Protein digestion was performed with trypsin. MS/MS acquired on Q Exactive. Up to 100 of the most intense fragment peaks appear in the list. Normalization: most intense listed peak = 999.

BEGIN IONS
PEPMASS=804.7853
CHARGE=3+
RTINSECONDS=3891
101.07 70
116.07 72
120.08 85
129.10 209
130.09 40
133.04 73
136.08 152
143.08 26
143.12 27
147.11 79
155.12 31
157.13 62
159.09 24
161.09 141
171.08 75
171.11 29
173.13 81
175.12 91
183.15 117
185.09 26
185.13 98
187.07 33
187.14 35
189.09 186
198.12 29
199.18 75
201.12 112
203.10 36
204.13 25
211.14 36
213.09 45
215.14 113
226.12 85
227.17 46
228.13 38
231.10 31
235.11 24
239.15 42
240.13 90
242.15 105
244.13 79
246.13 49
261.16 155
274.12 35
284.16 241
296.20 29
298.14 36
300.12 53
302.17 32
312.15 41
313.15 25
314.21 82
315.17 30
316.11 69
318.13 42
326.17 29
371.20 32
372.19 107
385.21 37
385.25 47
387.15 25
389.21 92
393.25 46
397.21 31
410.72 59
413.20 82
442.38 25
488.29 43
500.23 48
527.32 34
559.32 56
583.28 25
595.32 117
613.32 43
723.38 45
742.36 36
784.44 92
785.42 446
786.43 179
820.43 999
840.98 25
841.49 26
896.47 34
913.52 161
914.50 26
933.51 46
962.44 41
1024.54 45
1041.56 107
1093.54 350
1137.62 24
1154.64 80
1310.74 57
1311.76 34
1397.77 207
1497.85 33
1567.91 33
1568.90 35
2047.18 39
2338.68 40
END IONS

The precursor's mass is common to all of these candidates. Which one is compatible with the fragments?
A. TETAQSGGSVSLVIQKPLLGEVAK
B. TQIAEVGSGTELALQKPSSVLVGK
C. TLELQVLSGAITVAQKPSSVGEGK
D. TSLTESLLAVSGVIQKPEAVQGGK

It's D: TSLTESLLAVSGVIQKPEAVQGGK. b and y ions matched: 2 for A, 2 for B, 4 for C and 16 for D.

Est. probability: 99%
Peaks accounted for: immonium Q 101.07; y1-H2O 129.10; y1-NH3 130.09; y1 147.11; a2 161.09; b2-H2O 171.08; b2 189.09; y2 204.13; y3-NH3 244.13; y3 261.16; b3-H2O 284.16; internal-SLL-H2O 296.20; internal-PEA 298.14; internal-TES-H2O 300.12; b3 302.17; internal-SLL 314.21; internal-AVSG 315.17; internal-TES 318.13; y4-H2O 371.20; y4-NH3 372.19; b4-H2O 385.21; internal-SLLA 385.25; y4 389.21; internal-PEAV 397.21; y5 488.29; y6 559.32; y16^2 784.44; y8 785.42; y17^2 840.98; y9-NH3 896.47; y9 913.52; y10-NH3 1024.54; y10 1041.56; y11-NH3 1137.62; y11 1154.64; y13 1310.74; y14 1397.77